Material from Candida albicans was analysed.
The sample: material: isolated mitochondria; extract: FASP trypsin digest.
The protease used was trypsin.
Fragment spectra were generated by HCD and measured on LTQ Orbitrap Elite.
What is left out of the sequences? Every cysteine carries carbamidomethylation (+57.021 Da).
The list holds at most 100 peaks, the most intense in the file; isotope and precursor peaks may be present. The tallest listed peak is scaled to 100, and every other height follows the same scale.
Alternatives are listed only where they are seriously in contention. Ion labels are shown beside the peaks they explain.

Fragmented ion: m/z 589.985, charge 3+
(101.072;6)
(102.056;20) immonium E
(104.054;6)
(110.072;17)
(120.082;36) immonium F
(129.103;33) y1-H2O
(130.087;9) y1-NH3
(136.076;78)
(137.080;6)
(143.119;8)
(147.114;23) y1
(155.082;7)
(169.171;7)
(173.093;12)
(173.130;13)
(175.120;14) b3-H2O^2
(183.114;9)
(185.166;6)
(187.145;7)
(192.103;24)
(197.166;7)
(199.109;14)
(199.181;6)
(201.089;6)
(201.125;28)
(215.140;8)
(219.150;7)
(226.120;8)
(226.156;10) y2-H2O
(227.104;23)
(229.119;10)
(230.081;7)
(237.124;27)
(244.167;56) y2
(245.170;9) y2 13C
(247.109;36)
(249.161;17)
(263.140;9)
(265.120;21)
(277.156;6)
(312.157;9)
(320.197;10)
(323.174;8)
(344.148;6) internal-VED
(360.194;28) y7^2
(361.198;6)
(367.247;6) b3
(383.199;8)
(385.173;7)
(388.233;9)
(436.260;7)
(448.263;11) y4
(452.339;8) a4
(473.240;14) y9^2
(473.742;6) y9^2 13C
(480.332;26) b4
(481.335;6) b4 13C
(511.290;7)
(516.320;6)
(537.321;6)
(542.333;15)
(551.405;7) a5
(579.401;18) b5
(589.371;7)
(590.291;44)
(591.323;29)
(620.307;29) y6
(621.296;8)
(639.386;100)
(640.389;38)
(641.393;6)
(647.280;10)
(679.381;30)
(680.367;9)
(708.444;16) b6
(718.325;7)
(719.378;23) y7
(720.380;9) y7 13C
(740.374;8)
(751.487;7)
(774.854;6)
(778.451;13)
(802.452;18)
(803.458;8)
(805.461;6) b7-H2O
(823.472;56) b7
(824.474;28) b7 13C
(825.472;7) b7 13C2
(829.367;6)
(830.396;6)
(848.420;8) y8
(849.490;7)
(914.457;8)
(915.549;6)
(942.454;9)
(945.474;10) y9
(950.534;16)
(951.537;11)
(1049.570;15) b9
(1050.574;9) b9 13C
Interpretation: RPLIVEDPEVGDGFPK
Posterior probability: 0.99
Mods: none
Elemental formula: C80H126N20O25
Theoretical neutral mass: 1766.9203 Da
Protein: TauD/TfdA-like domain-containing protein (CAALFM_C704310CA, A0A1D8PRK5)
Taxon: Candida albicans
Observed mass: 1766.933 Da
Stretches of unproven order: R1-L3, G11-D12, G13-F14